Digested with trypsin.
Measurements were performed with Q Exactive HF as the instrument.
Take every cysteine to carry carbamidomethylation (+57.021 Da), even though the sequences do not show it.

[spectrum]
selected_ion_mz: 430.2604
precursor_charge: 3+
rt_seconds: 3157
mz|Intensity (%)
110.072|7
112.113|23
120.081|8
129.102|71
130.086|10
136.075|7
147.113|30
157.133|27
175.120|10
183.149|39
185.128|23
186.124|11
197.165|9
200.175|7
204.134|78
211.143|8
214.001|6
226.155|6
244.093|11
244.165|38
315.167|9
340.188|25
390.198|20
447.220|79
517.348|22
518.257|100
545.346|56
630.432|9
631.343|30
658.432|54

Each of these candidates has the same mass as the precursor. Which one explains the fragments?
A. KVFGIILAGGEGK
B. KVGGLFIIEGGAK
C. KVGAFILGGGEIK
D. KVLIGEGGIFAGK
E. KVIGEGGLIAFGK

A, namely KVFGIILAGGEGK. b and y ions with a match: 8 for A, 1 for B, 1 for C, 2 for D and 2 for E.

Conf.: firm, 99%
What each peak is: 120.081 (imm(F)), 129.102 (y1-H2O), 130.086 (y1-NH3), 147.113 (y1), 157.133 (int LA-CO), 185.128 (int LA), 186.124 (y2-H2O), 200.175 (a2), 204.134 (y2), 211.143 (b2-NH3), 244.093 (int GGE), 315.167 (y3-H2O), 390.198 (y4), 447.220 (y5), 517.348 (a5), 518.257 (y6), 545.346 (b5), 630.432 (a6), 631.343 (y7), 658.432 (b6)